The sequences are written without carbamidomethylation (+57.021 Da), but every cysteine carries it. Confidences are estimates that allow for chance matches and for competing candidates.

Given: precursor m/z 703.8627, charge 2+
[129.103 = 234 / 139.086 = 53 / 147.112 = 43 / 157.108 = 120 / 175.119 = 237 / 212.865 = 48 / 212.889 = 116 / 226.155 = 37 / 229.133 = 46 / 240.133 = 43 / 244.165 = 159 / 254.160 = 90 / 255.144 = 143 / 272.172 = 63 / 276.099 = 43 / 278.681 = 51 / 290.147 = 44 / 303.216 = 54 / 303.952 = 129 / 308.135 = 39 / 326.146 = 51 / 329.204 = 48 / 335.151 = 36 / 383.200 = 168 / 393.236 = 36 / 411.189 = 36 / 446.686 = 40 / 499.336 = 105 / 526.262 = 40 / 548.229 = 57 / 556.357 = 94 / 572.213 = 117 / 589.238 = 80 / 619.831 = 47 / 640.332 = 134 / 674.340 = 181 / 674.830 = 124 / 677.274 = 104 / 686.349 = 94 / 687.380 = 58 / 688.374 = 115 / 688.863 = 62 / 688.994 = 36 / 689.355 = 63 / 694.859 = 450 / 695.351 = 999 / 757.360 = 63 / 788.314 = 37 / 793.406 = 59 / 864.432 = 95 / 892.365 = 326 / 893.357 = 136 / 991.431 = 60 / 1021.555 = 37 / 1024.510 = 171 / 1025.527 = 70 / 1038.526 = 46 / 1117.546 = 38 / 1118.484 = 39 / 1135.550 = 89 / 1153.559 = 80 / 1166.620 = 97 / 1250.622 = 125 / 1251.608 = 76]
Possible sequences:
- RPEGPGAQAPSSPR (prob. 99%)
Precursor error: +3.3 ppm; Share of listed intensity explained: 43%; Bond coverage: 6 of 13; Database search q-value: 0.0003; Neutral mass: 1405.711 Da; Order not fixed by the main ion series: G4-A9, P10-S12
Fragment ions:
157.108	y1-H2O
175.119	y1
254.160	b2
255.144	y2-NH3
272.172	y2
383.200	b3
526.262	y5-NH3
694.859	precursor-H2O^2+
695.351	precursor-NH3^2+
864.432	b9
1024.510	y11
1117.546	b12-H2O
1135.550	b12
1153.559	y12
1250.622	y13

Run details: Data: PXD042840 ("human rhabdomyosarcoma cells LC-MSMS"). Sample species: Homo sapiens. The sample: strain: RD cell line; EV-A71 strain H; material: cells; medium: DMEM with 2% FBS; treatment: EV-A71 infection + Pien Tze Huang; dose: 20 µg/mL Pien Tze Huang; MOI 0.01; time: 24 h. Protease: trypsin. How were the spectra acquired? On Q Exactive HF, using HCD.